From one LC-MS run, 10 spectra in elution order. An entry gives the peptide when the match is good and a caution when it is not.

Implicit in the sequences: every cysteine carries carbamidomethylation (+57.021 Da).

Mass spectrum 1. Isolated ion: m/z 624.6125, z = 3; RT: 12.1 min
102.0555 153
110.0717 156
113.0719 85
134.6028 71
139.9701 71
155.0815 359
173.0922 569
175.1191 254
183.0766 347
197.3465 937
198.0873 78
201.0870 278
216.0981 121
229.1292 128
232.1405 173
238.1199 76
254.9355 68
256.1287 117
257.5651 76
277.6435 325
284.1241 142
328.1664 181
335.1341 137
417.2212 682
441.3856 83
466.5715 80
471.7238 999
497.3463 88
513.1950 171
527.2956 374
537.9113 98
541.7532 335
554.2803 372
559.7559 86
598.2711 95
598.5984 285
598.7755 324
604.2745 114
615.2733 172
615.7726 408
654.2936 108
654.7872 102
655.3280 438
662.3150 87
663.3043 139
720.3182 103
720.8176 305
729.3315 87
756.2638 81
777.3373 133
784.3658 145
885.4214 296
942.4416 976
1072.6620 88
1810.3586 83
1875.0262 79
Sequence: EATNDQ(+0.98)NRGTETHGQGR
Reliability: 35%
Next best: EATNDQN(+0.98)RGTETHGQGR - 30%; EATNDQNR(+0.98)GTETHGQGR - 30%
Source protein: Cornulin (CRNN, Q9UBG3); Residues: 259-275; Species: Homo sapiens
Assignments for the first candidate:
- 471.72: y9^2
- 942.44: y9
- 417.22: y4
- 173.09: a2
- 655.33: y6
- 554.28: y5
- 183.08: b2-18
- 277.64: y5^2
- 885.42: y8
- 201.09: b2
- 175.12: y1
- 328.17: y6^2
- 232.14: y2
- 513.20: b5-18
- 110.07: immonium H
- 102.06: a1
- 784.37: y7
- 284.12: b3-18
- 777.34: y14-17^2
- 216.10: internal-TN
- 720.32: y13-17^2
- 662.32: y12-18^2
- 198.09: internal-TN-18

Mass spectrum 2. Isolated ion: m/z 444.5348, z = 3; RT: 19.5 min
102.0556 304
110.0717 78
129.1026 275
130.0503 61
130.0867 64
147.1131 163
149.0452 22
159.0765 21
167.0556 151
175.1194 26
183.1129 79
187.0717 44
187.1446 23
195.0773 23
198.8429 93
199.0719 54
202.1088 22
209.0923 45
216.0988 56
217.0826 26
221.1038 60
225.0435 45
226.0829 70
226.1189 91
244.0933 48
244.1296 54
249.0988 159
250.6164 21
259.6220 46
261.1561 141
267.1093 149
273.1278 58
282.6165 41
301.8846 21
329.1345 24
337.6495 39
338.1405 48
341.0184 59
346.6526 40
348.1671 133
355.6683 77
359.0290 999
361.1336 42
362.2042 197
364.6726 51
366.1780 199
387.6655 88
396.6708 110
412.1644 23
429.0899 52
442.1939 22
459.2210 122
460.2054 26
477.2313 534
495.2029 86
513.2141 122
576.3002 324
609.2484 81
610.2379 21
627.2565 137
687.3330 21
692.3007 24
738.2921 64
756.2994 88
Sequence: EHVM(+15.99)NEVDTNK
Reliability: 90%
Next best: none
Error: +0.2 ppm
Assignments:
- 477.23: y4
- 576.30: y5
- 102.06: a1
- 129.10: y1-18
- 366.18: b3
- 362.20: y3
- 147.11: y1
- 249.10: b2-18
- 267.11: b2
- 261.16: y2
- 627.26: b5
- 348.17: b3-18
- 513.21: b4
- 459.22: y4-18
- 756.30: b6
- 495.20: b4-18
- 609.25: b5-18
- 110.07: immonium H
- 226.08: internal-NE-18
- 130.09: y1-17
- 738.29: b6-18
- 216.10: internal-TN
- 244.13: y2-17
- 199.07: internal-DT-18
- 244.09: internal-NE
- 217.08: internal-DT
- 460.21: y4-17
- 692.30: b6-64
- 687.33: y6-18

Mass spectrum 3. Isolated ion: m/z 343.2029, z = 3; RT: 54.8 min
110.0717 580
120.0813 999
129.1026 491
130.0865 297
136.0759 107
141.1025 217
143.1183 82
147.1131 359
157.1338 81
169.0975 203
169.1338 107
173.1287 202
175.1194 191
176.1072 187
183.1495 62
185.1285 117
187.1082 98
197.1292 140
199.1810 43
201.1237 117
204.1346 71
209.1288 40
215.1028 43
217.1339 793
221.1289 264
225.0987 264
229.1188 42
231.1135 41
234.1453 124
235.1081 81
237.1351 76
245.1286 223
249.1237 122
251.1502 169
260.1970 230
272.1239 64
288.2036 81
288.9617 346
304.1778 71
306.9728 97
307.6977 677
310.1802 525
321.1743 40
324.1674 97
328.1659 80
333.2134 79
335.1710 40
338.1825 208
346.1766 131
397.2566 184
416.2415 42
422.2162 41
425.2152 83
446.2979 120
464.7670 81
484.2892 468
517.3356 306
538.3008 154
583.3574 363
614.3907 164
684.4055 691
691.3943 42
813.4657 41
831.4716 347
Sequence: VPFTVSHLK
Reliability: 99%
Next best: none
Error: +0.6 ppm; Source protein: Phosphopentomutase (PGM2, Q96G03); Residues: 147-155; Species: Homo sapiens
Assignments:
- 120.08: immonium F
- 684.41: y6
- 110.07: immonium H
- 310.18: y8^3
- 129.10: y1-18
- 484.29: y4
- 583.36: y5
- 147.11: y1
- 831.47: y7
- 130.09: y1-17
- 260.20: y2
- 338.18: internal-SHL
- 397.26: y3
- 197.13: b2
- 346.18: internal-PFT
- 169.13: a2
- 324.17: internal-VSH
- 425.22: internal-TVSH
- 464.77: y8^2
- 328.17: internal-PFT-18
- 416.24: y7^2
- 813.47: y7-18

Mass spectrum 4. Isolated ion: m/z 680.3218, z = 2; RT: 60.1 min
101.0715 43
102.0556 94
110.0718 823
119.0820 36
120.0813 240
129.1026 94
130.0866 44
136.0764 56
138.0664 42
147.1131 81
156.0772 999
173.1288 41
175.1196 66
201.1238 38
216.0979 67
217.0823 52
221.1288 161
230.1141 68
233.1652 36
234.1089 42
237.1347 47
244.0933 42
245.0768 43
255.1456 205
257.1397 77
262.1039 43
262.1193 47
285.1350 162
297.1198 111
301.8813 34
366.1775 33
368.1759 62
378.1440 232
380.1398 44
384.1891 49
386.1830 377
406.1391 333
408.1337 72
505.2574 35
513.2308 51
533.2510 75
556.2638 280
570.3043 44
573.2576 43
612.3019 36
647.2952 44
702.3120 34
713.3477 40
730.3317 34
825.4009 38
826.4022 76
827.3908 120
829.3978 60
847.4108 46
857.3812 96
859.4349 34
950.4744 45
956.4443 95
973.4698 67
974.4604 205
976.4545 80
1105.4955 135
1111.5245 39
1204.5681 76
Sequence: TFHFNTVEEVH
Reliability: 99%
Next best: none
Error: +2.6 ppm; Source protein: Leukocyte elastase inhibitor (SERPINB1, P30740); Residues: 57-67; Species: Homo sapiens
Assignments:
- 156.08: y1
- 110.07: immonium H
- 386.18: b3
- 556.26: y9^2
- 120.08: immonium F
- 974.46: y8
- 255.15: y2
- 285.14: internal-FH
- 221.13: a2
- 1105.50: b9
- 827.39: y7
- 956.44: y8-18
- 102.06: immonium E
- 976.45: b8
- 257.14: internal-FH-28
- 1204.57: b10
- 533.25: b4
- 216.10: internal-NT
- 368.18: b3-18
- 829.40: b7-18
- 513.23: y4
- 384.19: y3
- 262.12: internal-FN
- 237.13: y2-18
- 847.41: b7
- 647.30: b5
- 138.07: y1-18
- 173.13: internal-TV-28
- 713.35: y6
- 1111.52: y9
- 201.12: internal-TV
- 612.30: y5
- 505.26: a4
- 730.33: b6-18
- 366.18: y3-18

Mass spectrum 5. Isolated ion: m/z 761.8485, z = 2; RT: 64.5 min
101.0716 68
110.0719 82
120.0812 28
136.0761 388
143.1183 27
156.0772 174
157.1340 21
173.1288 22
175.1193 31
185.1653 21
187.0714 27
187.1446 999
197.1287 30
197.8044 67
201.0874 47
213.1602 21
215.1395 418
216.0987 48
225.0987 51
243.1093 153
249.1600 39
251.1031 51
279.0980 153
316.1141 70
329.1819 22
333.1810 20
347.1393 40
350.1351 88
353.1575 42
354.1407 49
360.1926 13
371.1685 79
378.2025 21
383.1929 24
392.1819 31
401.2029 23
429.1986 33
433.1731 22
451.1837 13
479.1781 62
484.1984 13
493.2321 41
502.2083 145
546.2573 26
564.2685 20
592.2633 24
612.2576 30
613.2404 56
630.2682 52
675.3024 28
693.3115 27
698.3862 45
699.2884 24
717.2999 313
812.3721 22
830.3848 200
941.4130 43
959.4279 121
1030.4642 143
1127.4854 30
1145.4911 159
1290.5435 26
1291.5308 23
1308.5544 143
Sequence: TLYDAELSQMQSH
Reliability: 99%
Next best: none
Error: +3.6 ppm; Source protein: Keratin, type II cytoskeletal 3 (KRT3, P12035); Residues: 337-349; Species: Homo sapiens
Assignments:
- 187.14: a2
- 215.14: b2
- 136.08: immonium Y
- 717.30: y6
- 830.38: y7
- 156.08: y1
- 1145.49: y10
- 279.10: internal-YD
- 243.11: y2
- 502.21: y4
- 1030.46: y9
- 1308.55: y11
- 959.43: y8
- 350.14: internal-YDA
- 110.07: immonium H
- 371.17: y3
- 316.11: internal-DAE
- 101.07: immonium Q
- 479.18: internal-YDAE
- 613.24: y5-17
- 630.27: y5
- 225.10: y2-18
- 251.10: internal-YD-28
- 354.14: y3-17
- 216.10: internal-SQ
- 201.09: internal-AE
- 941.41: y8-18
- 353.16: y3-18
- 493.23: b4
- 347.14: internal-SQM
- 429.20: internal-DAEL
- 392.18: internal-LYD
- 197.13: b2-18
- 612.26: y5-18
- 1127.49: y10-18
- 675.30: b6-18
- 693.31: b6
- 187.07: internal-DA
- 1290.54: y11-18
- 546.26: b5-18
- 699.29: y6-18
- 1291.53: y11-17
- 401.20: internal-AELS
- 329.18: internal-LSQ
- 812.37: y7-18
- 378.20: b3
- 564.27: b5
- 360.19: b3-18
- 484.20: y4-18

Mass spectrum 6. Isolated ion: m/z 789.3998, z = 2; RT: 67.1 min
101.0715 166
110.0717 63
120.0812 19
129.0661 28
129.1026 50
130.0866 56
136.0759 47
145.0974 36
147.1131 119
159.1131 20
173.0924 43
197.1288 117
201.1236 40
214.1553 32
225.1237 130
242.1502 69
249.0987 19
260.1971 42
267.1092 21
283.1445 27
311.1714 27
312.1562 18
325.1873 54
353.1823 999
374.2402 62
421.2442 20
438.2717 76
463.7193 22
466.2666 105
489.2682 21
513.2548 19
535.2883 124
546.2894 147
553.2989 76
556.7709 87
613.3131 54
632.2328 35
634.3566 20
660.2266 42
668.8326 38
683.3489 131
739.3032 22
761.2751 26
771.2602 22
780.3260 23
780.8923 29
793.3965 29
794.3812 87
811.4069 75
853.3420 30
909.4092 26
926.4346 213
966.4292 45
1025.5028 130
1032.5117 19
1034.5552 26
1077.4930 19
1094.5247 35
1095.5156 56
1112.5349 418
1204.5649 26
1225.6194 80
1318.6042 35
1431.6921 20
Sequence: (-17.03)-QLQISVDQHGDNLK
Reliability: 99%
Next best: none
Error: +0.3 ppm; Source protein: Keratin, type II cytoskeletal 4 (KRT4, P19013); Residues: 336-349; Species: Homo sapiens
Assignments:
- 353.18: b3
- 1112.53: y10
- 926.43: y8
- 101.07: immonium Q
- 546.29: y5
- 683.35: y6
- 225.12: b2
- 1025.50: y9
- 535.29: b5-18
- 147.11: y1
- 197.13: a2
- 466.27: b4
- 794.38: y7-17
- 556.77: y10^2
- 1225.62: y11
- 438.27: a4
- 553.30: b5
- 811.41: y7
- 242.15: internal-LQ
- 110.07: immonium H
- 374.24: y3
- 130.09: y1-17
- 1095.52: y10-17
- 613.31: y11^2
- 325.19: a3
- 129.10: y1-18
- 260.20: y2
- 201.12: internal-IS
- 668.83: y12-17^2
- 1318.60: b12
- 1094.52: y10-18
- 214.16: internal-LQ-28
- 780.89: precursor-17^2
- 793.40: y7-18
- 1204.56: b11
- 909.41: y8-17
- 463.72: y8^2
- 489.27: y4
- 1431.69: b13
- 634.36: b6-18
- 1032.51: b9
- 513.25: y9^2

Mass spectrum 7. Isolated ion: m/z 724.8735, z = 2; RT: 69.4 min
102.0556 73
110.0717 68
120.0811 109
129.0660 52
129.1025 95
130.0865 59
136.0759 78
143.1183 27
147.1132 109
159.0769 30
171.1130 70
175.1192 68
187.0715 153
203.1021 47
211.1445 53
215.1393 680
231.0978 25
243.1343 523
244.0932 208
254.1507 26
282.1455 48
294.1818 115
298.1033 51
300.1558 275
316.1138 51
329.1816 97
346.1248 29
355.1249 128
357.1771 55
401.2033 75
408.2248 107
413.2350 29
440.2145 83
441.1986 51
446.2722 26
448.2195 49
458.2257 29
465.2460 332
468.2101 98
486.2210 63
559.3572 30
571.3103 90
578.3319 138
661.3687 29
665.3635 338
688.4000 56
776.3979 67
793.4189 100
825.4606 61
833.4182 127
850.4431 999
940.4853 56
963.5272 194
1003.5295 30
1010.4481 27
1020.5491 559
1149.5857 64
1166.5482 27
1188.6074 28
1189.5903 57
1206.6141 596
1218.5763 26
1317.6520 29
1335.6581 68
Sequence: LEGEGLGQSLGNFK
Reliability: 99%
Next best: none
Error: +1.2 ppm; Source protein: Tripartite motif-containing protein 29 (TRIM29, Q14134); Residues: 400-413; Species: Homo sapiens
Assignments:
- 850.44: y8
- 215.14: a2
- 1206.61: y12
- 1020.55: y10
- 243.13: b2
- 665.36: y6
- 465.25: y4
- 300.16: b3
- 244.09: internal-GEG
- 963.53: y9
- 187.07: internal-EG
- 578.33: y5
- 833.42: y8-17
- 294.18: y2
- 147.11: y1
- 120.08: immonium F
- 408.22: y3
- 793.42: y7
- 468.21: b5-18
- 329.18: internal-QSL
- 129.10: y1-18
- 102.06: immonium E
- 171.11: internal-GL
- 1335.66: y13
- 776.40: y7-17
- 1149.59: y11
- 486.22: b5
- 130.09: y1-17
- 1189.59: y12-17
- 357.18: internal-GEGL
- 298.10: internal-EGE-18
- 316.11: internal-EGE
- 448.22: y4-17
- 282.15: b3-18
- 159.08: internal-EG-28
- 1003.53: y10-17
- 1317.65: y13-18
- 458.23: a5
- 1188.61: y12-18
- 143.12: internal-GL-28

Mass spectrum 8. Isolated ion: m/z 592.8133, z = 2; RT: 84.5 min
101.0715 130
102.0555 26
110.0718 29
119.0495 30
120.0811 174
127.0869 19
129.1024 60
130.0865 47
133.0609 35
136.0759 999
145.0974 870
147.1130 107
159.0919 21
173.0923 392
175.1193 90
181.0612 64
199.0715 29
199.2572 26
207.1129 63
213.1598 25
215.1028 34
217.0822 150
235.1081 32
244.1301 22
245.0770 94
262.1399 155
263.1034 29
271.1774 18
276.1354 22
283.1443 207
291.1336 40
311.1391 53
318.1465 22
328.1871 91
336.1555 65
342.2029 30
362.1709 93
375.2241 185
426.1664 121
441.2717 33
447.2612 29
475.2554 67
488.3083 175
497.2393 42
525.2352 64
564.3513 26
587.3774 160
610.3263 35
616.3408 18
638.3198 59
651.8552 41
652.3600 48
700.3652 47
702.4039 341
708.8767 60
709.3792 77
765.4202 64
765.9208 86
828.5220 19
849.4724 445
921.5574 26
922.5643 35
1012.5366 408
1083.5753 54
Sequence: TAYFDVLLDK
Reliability: 99%
Next best: none
Error: -0.4 ppm; Source protein: Protein mab-21-like 4 (MAB21L4, Q08AI8); Residues: 408-417; Species: Homo sapiens
Assignments:
- 136.08: immonium Y
- 145.10: a2
- 849.47: y7
- 1012.54: y8
- 173.09: b2
- 702.40: y6
- 283.14: internal-YF-28
- 375.22: y3
- 488.31: y4
- 120.08: immonium F
- 587.38: y5
- 262.14: y2
- 426.17: internal-YFD
- 147.11: y1
- 362.17: internal-FDV
- 328.19: internal-DVL
- 475.26: internal-FDVL
- 336.16: b3
- 525.24: internal-YFDV
- 207.11: internal-AY-28
- 129.10: y1-18
- 1083.58: y9
- 311.14: internal-YF
- 130.09: y1-17
- 215.10: internal-DV
- 441.27: internal-DVLL
- 235.11: internal-AY
- 342.20: internal-LLD
- 263.10: internal-FD
- 213.16: internal-VL
- 318.15: b3-18
- 244.13: y2-18

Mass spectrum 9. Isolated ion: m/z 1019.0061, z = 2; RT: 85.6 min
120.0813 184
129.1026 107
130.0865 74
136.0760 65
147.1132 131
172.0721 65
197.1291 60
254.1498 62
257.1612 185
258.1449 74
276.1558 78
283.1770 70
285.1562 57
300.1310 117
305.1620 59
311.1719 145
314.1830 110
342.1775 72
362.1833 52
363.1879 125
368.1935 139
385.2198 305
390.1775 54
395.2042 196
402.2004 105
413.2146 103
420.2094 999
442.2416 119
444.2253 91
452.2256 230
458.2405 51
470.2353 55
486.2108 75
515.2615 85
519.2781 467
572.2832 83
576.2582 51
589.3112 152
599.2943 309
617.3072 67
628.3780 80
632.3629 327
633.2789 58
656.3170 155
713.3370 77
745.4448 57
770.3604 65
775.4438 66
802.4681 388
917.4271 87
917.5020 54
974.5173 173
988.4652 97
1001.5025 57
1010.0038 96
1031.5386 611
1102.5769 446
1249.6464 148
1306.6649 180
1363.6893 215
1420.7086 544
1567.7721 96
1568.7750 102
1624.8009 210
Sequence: GGGLGAGFGGGFAGGDGLLVGSEK
Reliability: 99%
Next best: none
Error: +0.7 ppm; Source protein: Keratin, type I cytoskeletal 16 (KRT16, P08779); Residues: 95-118; Species: Homo sapiens
Assignments:
- 420.21: y4
- 1031.54: y11
- 1420.71: y16
- 519.28: y5
- 1102.58: y12
- 802.47: y8
- 632.36: y6
- 599.29: b8-18
- 385.22: a6
- 452.23: b7-18
- 1363.69: y15
- 1624.80: y18
- 395.20: b6-18
- 257.16: a4
- 120.08: immonium F
- 1306.66: y14
- 974.52: y10
- 656.32: b9-18
- 589.31: a8
- 1249.65: y13
- 147.11: y1
- 363.19: y3
- 442.24: a7
- 314.18: a5
- 129.10: y1-18
- 402.20: y4-18
- 413.21: b6
- 1568.78: y17 isotope
- 988.47: b13-18
- 1567.77: y17
- 1010.00: precursor-18^2
- 917.43: b12-18
- 276.16: y2
- 713.34: b10-18
- 130.09: y1-17
- 258.14: y2-18
- 342.18: b5
- 617.31: b8
- 770.36: b11-18
- 172.07: b3
- 745.44: y7
- 285.16: b4
- 470.24: b7
- 917.50: y9

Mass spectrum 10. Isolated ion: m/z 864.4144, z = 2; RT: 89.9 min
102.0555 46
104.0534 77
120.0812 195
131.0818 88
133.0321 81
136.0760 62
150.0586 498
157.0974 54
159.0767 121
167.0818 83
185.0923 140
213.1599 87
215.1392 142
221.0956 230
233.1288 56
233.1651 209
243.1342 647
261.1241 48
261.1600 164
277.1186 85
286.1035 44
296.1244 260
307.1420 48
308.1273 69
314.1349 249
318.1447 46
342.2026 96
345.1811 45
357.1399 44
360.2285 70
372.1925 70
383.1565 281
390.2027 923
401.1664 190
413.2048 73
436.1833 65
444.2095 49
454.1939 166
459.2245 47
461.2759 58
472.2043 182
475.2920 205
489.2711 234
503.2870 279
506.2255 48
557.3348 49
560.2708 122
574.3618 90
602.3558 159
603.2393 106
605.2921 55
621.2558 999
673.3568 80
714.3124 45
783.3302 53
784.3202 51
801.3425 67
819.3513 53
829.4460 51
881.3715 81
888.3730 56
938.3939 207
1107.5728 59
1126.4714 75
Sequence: LEFIVSTGPYPSESAM
Reliability: 99%
Next best: none
Error: +1.1 ppm; Source protein: Protein-glutamine gamma-glutamyltransferase E (TGM3, Q08188); Residues: 54-69; Species: Homo sapiens
Assignments:
- 621.26: y6
- 390.20: b3
- 243.13: b2
- 150.06: y1
- 503.29: b4
- 296.12: internal-PSE-18
- 314.13: internal-PSE
- 489.27: internal-EFIV
- 221.10: y2
- 233.17: internal-FI-28
- 938.39: y9
- 475.29: a4
- 120.08: immonium F
- 401.17: internal-PSES
- 472.20: internal-PSESA
- 261.16: internal-FI
- 602.36: b5
- 215.14: a2
- 185.09: internal-PS
- 159.08: internal-TG
- 603.24: y6-18
- 574.36: a5
- 131.08: internal-TG-28
- 213.16: internal-IV
- 277.12: internal-EF
- 167.08: internal-PS-18
- 881.37: y8
- 104.05: immonium M
- 1126.47: y11
- 372.19: b3-18
- 360.23: internal-FIV
- 308.13: y3
- 136.08: immonium Y
- 1107.57: b10
- 233.13: internal-PY-28
- 157.10: internal-PS-28
- 829.45: b8-18
- 784.32: y7
- 261.12: internal-PY
- 318.14: internal-GPY
- 102.06: immonium E

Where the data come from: This sample is of Homo sapiens origin. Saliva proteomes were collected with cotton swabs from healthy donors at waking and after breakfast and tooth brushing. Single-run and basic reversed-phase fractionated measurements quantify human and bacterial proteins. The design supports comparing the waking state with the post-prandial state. Sample details: material: saliva; clinical group: healthy; fraction: 1. Method used for fragmentation: HCD.